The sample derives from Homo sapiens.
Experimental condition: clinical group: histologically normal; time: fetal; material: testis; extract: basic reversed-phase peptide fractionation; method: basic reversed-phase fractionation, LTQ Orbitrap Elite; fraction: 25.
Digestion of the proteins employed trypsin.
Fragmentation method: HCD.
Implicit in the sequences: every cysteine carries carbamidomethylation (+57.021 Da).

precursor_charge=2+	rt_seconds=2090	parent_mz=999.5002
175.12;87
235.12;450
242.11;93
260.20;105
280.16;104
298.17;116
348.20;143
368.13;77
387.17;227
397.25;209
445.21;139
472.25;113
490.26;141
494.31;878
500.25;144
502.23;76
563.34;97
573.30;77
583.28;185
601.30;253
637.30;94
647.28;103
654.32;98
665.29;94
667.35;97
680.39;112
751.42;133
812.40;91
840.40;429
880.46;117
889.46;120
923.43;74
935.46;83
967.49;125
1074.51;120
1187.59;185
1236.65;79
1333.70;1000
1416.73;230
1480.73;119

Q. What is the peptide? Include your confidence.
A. YGPSLM(+15.99)PGGNKEAWPHIK, 0.99

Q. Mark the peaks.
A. {"1333.70": "y12", "494.31": "y4", "235.12": "PH internal", "601.30": "b6-64", "1416.73": "y13-64", "387.17": "b4-18", "397.25": "y3", "583.28": "PGGNKE internal", "500.25": "b5-18", "348.20": "PHI internal", "445.21": "PSLM(+15.99) internal", "751.42": "y6", "967.49": "prec-64^2", "889.46": "y16^2", "1480.73": "y13", "880.46": "y7", "298.17": "PSL internal", "680.39": "y5", "260.20": "y2", "280.16": "PSL-18 internal", "647.28": "b6-18", "667.35": "y12^2", "637.30": "a6", "665.29": "b6", "242.11": "GPS internal", "1236.65": "y11"}

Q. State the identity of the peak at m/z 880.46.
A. Ion: y7. m/z: 880.46. Corresponds to the last 7 residues (EAWPHIK), charge 1+.

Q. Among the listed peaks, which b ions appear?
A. b6.

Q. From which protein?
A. 6-phosphogluconate dehydrogenase, decarboxylating (PGD, P52209), residues 137 to 154.

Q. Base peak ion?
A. Ion: y12. m/z: 1333.70. Corresponds to the last 12 residues (PGGNKEAWPHIK), charge 1+.